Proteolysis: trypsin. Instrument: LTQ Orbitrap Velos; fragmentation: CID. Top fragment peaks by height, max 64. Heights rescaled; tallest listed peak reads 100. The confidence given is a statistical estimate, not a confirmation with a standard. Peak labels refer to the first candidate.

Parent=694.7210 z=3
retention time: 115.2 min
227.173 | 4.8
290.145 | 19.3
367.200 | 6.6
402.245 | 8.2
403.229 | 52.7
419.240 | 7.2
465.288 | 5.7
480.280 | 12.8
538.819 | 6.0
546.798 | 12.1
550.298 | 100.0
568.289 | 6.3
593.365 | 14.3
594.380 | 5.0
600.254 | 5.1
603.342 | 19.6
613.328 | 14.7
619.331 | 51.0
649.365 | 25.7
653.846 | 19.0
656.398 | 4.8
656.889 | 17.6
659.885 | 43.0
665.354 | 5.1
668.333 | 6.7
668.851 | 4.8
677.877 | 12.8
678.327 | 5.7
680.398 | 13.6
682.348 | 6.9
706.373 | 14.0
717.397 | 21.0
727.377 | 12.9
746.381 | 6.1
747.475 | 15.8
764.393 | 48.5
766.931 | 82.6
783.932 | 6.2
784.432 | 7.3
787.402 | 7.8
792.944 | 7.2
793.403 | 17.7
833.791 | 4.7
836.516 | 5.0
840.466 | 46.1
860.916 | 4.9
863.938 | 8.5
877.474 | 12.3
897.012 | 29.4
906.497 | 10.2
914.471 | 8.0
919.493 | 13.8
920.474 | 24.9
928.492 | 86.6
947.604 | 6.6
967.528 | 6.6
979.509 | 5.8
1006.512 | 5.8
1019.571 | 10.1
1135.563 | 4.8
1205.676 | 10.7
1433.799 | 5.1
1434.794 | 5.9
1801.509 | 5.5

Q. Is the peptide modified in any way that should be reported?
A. No, nothing to report.

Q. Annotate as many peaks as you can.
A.
m/z 227.173: b2
m/z 290.145: y2
m/z 403.229: y3
m/z 550.298: y4
m/z 568.289: y9²⁺
m/z 619.331: y16³⁺
m/z 649.365: y5
m/z 746.381: y6-H2O
m/z 747.475: b7
m/z 764.393: y6
m/z 877.474: y7
m/z 919.493: y16-H2O²⁺
m/z 928.492: y16²⁺
m/z 1006.512: y8
m/z 1135.563: y9
m/z 1205.676: b11
m/z 1433.799: b13
m/z 1434.794: b13 M+1

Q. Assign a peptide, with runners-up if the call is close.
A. {"ILPPVNLSIEEIDVFIDR": "confident"}